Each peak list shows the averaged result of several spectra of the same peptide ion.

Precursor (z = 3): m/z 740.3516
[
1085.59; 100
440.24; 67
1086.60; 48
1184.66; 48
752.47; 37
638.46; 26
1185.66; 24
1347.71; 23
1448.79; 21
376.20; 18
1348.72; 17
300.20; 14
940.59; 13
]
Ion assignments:
b5-H2O: 440.24
y6: 638.46
y7: 752.47
y9: 1085.59
y9 M+1: 1086.60
y10: 1184.66
y10 M+1: 1185.66
y11: 1347.71
y11 M+1: 1348.72
y12: 1448.79
Peptide: EGGVDAIETYVFWNGHEPAK
Reliability: high
PTMs: none
Elemental formula: C101H143N25O32
Residues whose order the peaks leave open: E1-E8, F12-W13, G15-K20

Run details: Origin (species): Zea mays. The peptide ions were fragmented by HCD. Fragment masses are of low resolution, good to about 0.5 m/z.